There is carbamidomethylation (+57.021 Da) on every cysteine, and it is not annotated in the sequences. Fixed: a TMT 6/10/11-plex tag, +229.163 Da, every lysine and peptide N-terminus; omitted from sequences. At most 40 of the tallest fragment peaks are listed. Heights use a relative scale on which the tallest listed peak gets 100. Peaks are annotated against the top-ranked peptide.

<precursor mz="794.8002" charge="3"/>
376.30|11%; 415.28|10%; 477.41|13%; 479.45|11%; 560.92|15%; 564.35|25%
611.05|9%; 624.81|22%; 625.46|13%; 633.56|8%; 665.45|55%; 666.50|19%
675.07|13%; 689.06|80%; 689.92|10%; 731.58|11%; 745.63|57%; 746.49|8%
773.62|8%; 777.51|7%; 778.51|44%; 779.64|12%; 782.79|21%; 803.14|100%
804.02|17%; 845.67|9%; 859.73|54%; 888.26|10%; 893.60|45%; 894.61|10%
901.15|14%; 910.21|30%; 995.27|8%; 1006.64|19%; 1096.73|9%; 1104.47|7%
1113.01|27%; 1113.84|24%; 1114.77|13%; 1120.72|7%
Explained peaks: {"376.30": "y1", "415.28": "b3^2+", "477.41": "y2", "479.45": "b4^2+", "560.92": "b5^2+", "564.35": "y3", "624.81": "b6^2+", "665.45": "y4", "666.50": "y4 isotope", "689.06": "b7^2+", "745.63": "b8^2+", "777.51": "y11^2+", "778.51": "y5", "779.64": "y5 isotope", "803.14": "b9^2+", "859.73": "b10^2+", "893.60": "y6", "894.61": "y6 isotope", "901.15": "b11-H2O^2+", "910.21": "b11^2+", "995.27": "b13-H2O^2+", "1006.64": "y7", "1120.72": "b5"}
Putative peptide: LKEQYQQLDITSTK, firm, 99%
PTMs: only the fixed ones
Formula: C98[13C]12H183N22[15N]3O32
Calculated mass: 2381.3775 Da
Precursor error: +0.5 ppm
Share of listed intensity explained: 75%
From protein: Girdin (CCDC88A, Q3V6T2)
Protein positions: 1292-1305
Protein's organism: Homo sapiens

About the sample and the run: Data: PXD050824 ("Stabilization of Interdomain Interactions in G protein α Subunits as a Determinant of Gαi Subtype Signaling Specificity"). The origin of the sample is Homo sapiens. The proteins underwent trypsin digestion. Run on Orbitrap Fusion, fragmented with CID. Fragments were measured at unit resolution, so match them within 0.5 m/z.